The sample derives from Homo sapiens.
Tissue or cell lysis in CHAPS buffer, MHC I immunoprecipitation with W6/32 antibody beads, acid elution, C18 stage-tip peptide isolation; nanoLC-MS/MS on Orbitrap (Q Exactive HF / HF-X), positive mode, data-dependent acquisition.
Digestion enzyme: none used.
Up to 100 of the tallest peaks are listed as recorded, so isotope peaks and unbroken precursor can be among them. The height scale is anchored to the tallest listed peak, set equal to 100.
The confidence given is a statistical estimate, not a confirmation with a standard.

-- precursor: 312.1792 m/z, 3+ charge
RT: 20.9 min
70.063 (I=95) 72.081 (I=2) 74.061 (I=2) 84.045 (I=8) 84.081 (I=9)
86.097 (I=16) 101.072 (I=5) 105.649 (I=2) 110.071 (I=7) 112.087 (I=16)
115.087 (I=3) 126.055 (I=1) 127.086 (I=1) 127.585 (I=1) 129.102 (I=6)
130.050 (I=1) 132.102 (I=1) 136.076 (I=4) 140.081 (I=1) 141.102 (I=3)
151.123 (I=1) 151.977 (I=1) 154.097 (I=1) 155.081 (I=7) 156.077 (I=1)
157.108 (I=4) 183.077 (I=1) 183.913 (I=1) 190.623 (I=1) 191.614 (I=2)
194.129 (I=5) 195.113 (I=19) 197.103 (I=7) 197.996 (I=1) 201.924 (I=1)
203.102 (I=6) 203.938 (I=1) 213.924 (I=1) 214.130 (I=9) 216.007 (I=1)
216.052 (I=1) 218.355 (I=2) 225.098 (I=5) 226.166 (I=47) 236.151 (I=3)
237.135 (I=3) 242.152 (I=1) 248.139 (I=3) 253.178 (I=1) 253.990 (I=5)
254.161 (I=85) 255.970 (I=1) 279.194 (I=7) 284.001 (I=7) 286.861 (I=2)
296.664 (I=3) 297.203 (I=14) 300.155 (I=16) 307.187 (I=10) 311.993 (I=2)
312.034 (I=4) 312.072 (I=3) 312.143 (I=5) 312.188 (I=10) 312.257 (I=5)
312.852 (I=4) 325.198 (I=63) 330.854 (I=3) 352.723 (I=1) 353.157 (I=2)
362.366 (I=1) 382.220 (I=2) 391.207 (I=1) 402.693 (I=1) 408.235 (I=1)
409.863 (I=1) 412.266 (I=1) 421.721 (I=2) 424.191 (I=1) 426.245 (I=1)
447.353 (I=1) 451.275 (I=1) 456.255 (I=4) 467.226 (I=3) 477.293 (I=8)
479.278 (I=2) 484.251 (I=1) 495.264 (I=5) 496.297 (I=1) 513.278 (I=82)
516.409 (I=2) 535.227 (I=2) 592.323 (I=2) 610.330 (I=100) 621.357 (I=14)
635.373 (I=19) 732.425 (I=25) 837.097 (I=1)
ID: RPAPGRPPS, probability 99%
Formula: C40H67N15O11
Backbone bonds with an ion: 6 of 8
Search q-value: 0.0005
Order not fixed by the main ion series: R1-P2, P8-S9
Explained peaks:
112.087	immonium R-NH3
127.086	internal PG-CO
127.585	b2^2
154.097	b3-H2O^2
155.081	internal PG
195.113	internal PP
203.102	y2
214.130	internal GR
226.166	a2
236.151	b2-H2O
237.135	b2-NH3
248.139	y5-H2O^2
254.161	b2
296.664	y6-H2O^2
297.203	a3
300.155	y3
307.187	b3-H2O
325.198	b3
382.220	internal APGR
408.235	internal PGRP
456.255	y4
495.264	y5-H2O
513.278	y5
592.323	y6-H2O
610.330	y6
635.373	b6
732.425	b7